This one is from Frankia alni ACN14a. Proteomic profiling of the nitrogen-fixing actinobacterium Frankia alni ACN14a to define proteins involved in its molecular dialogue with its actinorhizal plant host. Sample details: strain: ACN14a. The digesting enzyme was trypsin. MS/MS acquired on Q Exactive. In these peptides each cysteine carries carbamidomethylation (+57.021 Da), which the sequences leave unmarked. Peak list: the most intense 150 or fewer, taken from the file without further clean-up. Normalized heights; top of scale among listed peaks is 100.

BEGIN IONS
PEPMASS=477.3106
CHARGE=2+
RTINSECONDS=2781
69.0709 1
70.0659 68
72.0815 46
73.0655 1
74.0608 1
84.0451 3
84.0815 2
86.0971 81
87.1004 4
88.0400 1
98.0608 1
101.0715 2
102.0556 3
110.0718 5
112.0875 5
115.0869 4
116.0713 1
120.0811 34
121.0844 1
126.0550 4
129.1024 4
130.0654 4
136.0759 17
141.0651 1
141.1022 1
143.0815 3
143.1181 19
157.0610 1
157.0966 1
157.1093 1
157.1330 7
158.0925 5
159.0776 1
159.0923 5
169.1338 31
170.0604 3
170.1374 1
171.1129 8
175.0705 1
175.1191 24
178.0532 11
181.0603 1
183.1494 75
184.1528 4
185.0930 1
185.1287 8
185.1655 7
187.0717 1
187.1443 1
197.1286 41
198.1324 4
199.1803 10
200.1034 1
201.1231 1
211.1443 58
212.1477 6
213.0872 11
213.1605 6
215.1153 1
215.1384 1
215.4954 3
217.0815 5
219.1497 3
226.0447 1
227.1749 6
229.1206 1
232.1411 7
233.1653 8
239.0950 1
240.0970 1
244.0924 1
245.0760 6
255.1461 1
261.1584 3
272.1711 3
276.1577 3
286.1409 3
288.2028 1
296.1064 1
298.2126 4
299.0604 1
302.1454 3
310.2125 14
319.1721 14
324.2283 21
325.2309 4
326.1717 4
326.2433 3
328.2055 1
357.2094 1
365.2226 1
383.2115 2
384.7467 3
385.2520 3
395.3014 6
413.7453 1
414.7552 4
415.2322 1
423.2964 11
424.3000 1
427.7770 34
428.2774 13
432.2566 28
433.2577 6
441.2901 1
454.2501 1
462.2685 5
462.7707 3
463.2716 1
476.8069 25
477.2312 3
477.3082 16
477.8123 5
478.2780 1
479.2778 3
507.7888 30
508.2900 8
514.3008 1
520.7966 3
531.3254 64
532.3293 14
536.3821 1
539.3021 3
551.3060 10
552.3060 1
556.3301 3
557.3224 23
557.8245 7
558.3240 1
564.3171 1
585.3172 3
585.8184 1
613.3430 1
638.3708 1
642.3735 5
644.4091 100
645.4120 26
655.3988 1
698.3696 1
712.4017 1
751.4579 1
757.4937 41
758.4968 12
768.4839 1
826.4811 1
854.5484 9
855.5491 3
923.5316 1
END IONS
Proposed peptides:
1. VPIIVLSGR | 0.99
Mods: none
Elemental formula: C44H80N12O11
Mass error: -0.3 ppm
Bonds covered: 8 of 8
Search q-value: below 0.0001
Stretches of unproven order: none
Annotation: 70.0659 (imm. P) | 72.0815 (imm. V) | 86.0971 (imm. L/I) | 87.1004 (imm. L/I isotope) | 112.0875 (imm. R-17) | 157.1093 (y1-18) | 158.0925 (y1-17) | 169.1338 (a2) | 170.1374 (a2 isotope) | 175.1191 (y1) | 183.1494 (PI-28 internal) | 184.1528 (PI-28 internal isotope) | 185.1655 (IV-28 internal) | 197.1286 (b2) | 198.1324 (b2 isotope) | 199.1803 (II-28 internal) | 201.1231 (LS internal) | 211.1443 (PI internal) | 212.1477 (PI internal isotope) | 213.1605 (IV internal) | 215.1153 (y2-17) | 227.1749 (II internal) | 232.1411 (y2) | 302.1454 (y3-17) | 310.2125 (b3) | 319.1721 (y3) | 324.2283 (PII internal) | 325.2309 (PII internal isotope) | 326.2433 (IIV internal) | 395.3014 (a4) | 415.2322 (y4-17) | 423.2964 (b4) | 424.3000 (b4 isotope) | 427.7770 (y8^2) | 428.2774 (y8^2 isotope) | 432.2566 (y4) | 433.2577 (y4 isotope) | 477.3082 (precursor^2) | 477.8123 (precursor^2 isotope) | 514.3008 (y5-17) | 531.3254 (y5) | 532.3293 (y5 isotope) | 536.3821 (PIIVL internal) | 644.4091 (y6) | 645.4120 (y6 isotope) | 757.4937 (y7) | 758.4968 (y7 isotope) | 854.5484 (y8) | 855.5491 (y8 isotope)